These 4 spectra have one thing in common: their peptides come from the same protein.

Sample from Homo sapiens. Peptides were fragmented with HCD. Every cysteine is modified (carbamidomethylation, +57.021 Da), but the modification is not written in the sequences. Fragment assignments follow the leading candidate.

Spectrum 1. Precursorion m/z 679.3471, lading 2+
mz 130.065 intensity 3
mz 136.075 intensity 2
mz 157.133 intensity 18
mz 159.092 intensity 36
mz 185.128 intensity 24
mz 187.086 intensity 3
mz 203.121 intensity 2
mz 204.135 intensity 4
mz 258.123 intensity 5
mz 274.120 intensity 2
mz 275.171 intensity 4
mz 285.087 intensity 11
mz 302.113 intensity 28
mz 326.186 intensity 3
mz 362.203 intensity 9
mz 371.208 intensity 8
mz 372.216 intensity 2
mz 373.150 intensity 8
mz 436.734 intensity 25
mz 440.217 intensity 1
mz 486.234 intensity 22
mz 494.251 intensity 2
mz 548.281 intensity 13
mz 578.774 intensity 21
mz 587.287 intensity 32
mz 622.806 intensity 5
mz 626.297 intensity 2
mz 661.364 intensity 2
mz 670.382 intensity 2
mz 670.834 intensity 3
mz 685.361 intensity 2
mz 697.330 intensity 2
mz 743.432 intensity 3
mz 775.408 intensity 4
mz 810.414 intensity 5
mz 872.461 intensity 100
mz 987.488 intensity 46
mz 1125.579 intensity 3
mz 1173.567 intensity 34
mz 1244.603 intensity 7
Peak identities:
204.135,y2 +GK
275.171,y3 +A
362.203,y4 +S
548.281,y5 +W
661.364,y6 +I
775.408,y7 +N
872.461,y8 +P
436.734,y8^2+
987.488,y9 +D
494.251,y9^2+
1173.567,y10 +W
587.287,y10^2+
1244.603,y11 +A
622.806,y11^2+
185.128,b2 +LA
371.208,b3 +W
486.234,b4 +D
697.330,b6 +PN
810.414,b7 +I
578.774,y10-17^2+
157.133,a2
670.834,precursor-17^2+
258.123,internal AW
274.120,internal WS
302.113,internal WD
373.150,internal AWD
159.092,W immonium
Assignment: LAWDPNIWSAGK
Match probability: 99%
Close rivals: nothing close

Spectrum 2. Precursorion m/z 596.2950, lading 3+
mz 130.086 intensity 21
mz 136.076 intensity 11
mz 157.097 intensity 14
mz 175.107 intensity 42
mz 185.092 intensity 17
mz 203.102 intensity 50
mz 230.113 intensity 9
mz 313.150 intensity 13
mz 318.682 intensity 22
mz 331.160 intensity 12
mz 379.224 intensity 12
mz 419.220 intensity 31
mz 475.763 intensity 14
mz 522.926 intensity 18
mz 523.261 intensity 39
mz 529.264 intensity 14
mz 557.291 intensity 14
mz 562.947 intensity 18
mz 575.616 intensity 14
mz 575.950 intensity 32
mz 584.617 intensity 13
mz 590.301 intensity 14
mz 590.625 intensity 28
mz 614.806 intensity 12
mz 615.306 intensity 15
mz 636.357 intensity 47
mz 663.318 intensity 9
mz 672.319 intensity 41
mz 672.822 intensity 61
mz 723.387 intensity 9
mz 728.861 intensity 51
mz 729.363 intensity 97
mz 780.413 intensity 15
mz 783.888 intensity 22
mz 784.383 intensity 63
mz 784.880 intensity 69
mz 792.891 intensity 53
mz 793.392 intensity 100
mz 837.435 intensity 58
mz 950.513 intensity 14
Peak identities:
636.357,y5
318.682,y5^2+
723.387,y6 +S
780.413,y7 +G
837.435,y8 +G
419.220,y8^2+
950.513,y9 +L
475.763,y9^2+
557.291,y10^2+ +Y
614.806,y11^2+ +D
672.319,y12^2+ +D
728.861,y13^2+ +L
792.891,y14^2+ +Q
203.102,b2 +TT
331.160,b3 +Q
663.318,y12-18^2+
783.888,y14-18^2+
784.383,y14-17^2+
185.092,b2-18
313.150,b3-18
175.107,a2
230.113,internal TQ
136.076,Y immonium
615.306,y11^2+ isotope
672.822,y12^2+ isotope
784.880,y14-17^2+ isotope
793.392,y14^2+ isotope
Assignment: TTQLDDYLGGSPVQHR
Match probability: 99%
Close rivals: nothing close

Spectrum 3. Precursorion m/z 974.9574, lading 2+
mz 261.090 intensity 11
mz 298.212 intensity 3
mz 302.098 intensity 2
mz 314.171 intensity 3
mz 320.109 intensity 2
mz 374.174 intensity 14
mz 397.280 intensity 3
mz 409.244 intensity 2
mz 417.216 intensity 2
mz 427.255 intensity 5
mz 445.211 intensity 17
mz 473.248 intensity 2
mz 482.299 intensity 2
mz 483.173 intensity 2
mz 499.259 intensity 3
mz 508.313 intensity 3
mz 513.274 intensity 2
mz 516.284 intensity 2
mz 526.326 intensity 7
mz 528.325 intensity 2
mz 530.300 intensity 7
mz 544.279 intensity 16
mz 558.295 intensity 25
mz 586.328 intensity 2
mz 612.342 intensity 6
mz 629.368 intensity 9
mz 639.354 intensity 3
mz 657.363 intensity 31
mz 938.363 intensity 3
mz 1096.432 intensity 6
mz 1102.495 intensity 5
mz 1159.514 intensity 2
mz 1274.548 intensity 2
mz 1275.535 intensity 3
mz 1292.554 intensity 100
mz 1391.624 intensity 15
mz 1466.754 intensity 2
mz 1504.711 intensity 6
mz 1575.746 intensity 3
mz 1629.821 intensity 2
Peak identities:
320.109,y3 +EGD
483.173,y4 +Y
938.363,y8
1096.432,y10 +SA
1292.554,y12 +PV
1391.624,y13 +V
1504.711,y14 +L
1575.746,y15 +A
261.090,b2 +ME
374.174,b3 +L
445.211,b4 +A
558.295,b5 +L
657.363,b6 +V
1466.754,b14
1629.821,b15 +Y
302.098,y3-18
1274.548,y12-18
1275.535,y12-17
639.354,b6-18
417.216,a4
530.300,a5
629.368,a6
298.212,internal LAL
314.171,internal ELA
397.280,internal LALV
427.255,internal ELAL
Assignment: MELALVPVSAHGNFYEGD
Match probability: 99%
Close rivals: nothing close

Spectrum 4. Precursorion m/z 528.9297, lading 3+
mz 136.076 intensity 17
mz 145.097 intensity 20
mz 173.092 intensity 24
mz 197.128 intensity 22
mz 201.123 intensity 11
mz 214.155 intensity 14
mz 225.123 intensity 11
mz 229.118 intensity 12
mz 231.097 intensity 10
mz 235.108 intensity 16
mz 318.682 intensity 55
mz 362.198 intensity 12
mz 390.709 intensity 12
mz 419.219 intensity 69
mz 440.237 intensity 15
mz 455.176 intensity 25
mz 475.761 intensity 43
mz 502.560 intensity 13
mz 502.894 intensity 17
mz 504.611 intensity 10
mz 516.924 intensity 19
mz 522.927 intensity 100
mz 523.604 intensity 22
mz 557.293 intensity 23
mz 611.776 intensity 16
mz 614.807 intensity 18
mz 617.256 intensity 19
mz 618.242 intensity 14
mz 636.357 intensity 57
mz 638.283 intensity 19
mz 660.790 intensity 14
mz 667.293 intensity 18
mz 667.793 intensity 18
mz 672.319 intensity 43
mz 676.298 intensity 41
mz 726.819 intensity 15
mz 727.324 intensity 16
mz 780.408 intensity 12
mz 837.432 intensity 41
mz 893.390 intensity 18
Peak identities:
440.237,y3 +QHR
636.357,y5 +PV
318.682,y5^2+
362.198,y6^2+ +S
780.408,y7 +G
390.709,y7^2+
837.432,y8 +G
419.219,y8^2+
475.761,y9^2+ +L
557.293,y10^2+ +Y
614.807,y11^2+ +D
672.319,y12^2+ +D
225.123,b2-17
455.176,b4-17
617.256,b5-18
618.242,b5-17
214.155,a2
522.927,precursor-18^3+
197.128,internal PV
201.123,internal LD-28
229.118,internal LD
136.076,Y immonium
Assignment: QLDDYLGGSPVQHR
Match probability: 99%
Close rivals: nothing close

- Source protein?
  Advillin (AVIL, O75366).

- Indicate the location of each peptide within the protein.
  MELALVPVSAHGNFYEGD (24-41), TTQLDDYLGGSPVQHR (79-94), QLDDYLGGSPVQHR (81-94), LAWDPNIWSAGK (709-720).

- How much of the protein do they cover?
  46 of the 819 residues, or 6%.